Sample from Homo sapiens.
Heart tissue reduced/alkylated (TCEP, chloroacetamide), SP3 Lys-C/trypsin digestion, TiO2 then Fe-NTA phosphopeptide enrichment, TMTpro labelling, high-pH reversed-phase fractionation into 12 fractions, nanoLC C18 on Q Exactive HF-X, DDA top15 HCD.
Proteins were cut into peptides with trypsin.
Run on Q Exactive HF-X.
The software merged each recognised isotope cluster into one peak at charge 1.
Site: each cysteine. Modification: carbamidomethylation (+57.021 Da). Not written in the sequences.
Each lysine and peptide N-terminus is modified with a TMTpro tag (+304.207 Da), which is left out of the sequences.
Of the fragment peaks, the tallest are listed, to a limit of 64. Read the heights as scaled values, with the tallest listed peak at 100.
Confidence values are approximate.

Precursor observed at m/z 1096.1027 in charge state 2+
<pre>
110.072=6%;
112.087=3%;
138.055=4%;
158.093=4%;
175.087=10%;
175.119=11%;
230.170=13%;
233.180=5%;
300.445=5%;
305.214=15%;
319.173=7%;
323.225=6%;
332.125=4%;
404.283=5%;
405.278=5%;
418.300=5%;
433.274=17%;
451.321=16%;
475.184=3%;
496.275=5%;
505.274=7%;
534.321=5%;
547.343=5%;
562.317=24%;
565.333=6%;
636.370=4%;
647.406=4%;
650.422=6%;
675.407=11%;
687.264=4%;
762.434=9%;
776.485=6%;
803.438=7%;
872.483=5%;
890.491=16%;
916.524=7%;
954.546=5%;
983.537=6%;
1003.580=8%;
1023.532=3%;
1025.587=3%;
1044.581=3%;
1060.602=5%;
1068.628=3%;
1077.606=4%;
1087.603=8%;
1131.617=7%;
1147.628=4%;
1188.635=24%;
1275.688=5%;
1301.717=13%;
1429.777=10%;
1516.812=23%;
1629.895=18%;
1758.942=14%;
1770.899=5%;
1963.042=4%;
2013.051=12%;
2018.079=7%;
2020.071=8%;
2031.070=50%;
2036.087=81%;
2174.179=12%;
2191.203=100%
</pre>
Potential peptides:
  QELSQLGSQLQGLSVSGR [99%]
Mods: only the fixed ones | Calculated mass: 2190.1929 Da | Precursor mass error: -0.9 ppm | Cleavages seen: 13 of 17 | Protein match: EMILIN-3 (EMILIN3, Q9NT22) | Residues: 364-381 | Taxon: Homo sapiens | Residues whose order the peaks leave open: Q11-L13, S14-V15, S16-G17
Ion assignments: {"immonium R-NH3": 112.087, "y1-NH3": 158.093, "y1": 175.119, "tag ion": 305.214, "y3": 319.173, "a1": 405.278, "b1": 433.274, "y5": 505.274, "a2": 534.321, "b2": 562.317, "a3": 647.406, "b3": 675.407, "b4": 762.434, "y8": 803.438, "b5-H2O": 872.483, "b5": 890.491, "y9": 916.524, "b6": 1003.580, "y10": 1044.581, "b7": 1060.602, "y11": 1131.617, "b8": 1147.628, "y12": 1188.635, "b9": 1275.688, "y13": 1301.717, "y14": 1429.777, "y16": 1629.895, "y17": 1758.942, "prec": 2191.203}